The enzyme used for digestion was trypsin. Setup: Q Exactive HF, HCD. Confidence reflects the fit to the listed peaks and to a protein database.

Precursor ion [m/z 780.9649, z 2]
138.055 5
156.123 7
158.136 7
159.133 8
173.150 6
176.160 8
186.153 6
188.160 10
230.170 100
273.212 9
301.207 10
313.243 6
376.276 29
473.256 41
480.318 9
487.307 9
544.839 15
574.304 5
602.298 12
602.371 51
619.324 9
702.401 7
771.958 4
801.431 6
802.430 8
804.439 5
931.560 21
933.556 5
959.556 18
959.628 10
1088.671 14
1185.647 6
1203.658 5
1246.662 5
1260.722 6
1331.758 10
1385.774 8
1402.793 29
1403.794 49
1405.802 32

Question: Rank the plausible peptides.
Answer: {"(tmt)-AGDEK(tmt)PEK(tmt)": "99%"}

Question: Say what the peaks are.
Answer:
376.276,y1
602.371,y3
959.628,y4
480.318,y4 2+
1088.671,y5
544.839,y5 2+
1260.722,y7
301.207,b1
473.256,b3
602.298,b4
959.556,b5
1185.647,b7
487.307,y2-H2O
273.212,a1
574.304,a4
931.560,a5
771.958,precursor-H2O 2+
230.170,intact tag

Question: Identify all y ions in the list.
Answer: y1, y3, y4, y5 and y7.

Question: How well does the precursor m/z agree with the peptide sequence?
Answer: Error in ppm: +1.6 (calculated m/z 780.9637).